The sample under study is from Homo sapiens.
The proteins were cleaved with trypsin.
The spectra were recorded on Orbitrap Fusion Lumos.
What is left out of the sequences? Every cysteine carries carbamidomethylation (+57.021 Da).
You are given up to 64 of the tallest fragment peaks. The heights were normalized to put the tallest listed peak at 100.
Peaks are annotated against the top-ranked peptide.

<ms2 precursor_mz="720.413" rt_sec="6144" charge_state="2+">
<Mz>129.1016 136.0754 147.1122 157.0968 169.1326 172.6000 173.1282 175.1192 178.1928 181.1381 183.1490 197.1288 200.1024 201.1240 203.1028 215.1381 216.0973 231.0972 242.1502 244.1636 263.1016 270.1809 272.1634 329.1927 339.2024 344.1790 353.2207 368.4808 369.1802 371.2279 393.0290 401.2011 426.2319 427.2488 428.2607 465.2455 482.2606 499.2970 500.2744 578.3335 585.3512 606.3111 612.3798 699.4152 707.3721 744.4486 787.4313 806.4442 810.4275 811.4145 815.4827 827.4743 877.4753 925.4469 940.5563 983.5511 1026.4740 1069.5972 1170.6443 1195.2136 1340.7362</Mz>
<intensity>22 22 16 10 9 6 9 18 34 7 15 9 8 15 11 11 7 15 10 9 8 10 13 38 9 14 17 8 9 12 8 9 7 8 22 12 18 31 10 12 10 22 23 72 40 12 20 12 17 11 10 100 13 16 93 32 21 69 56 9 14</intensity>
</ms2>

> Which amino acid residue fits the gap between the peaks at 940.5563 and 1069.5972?
It works out to 129.0409, which fits glutamate (E) (residue mass 129.0426).

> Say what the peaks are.
175.1192: y1, 329.1927: y3, 428.2607: y4, 499.2970: y5, 612.3798: y6, 699.4152: y7, 827.4743: y8, 940.5563: y9, 1069.5972: y10, 1170.6443: y11, 157.0968: b2, 270.1809: b3, 371.2279: b4, 500.2744: b5, 353.2207: b4-H2O, 482.2606: b5-H2O, 810.4275: b8-H2O, 811.4145: b8-NH3, 129.1016: a2, 173.1282: int. SL-CO, 197.1288: int. LT-H2O, 201.1240: int. SL, 203.1028: int. TE-CO, 215.1381: int. LT, 216.0973: int. QS, 231.0972: int. TE, 242.1502: int. LQ, 344.1790: int. LTE, 401.2011: int. GLTE

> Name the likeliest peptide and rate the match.
VGLTELQSLAVGPR (0.99)

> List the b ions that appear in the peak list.
b2, b3, b4 and b5.

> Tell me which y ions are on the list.
y1, y3, y4, y5, y6, y7, y8, y9, y10 and y11.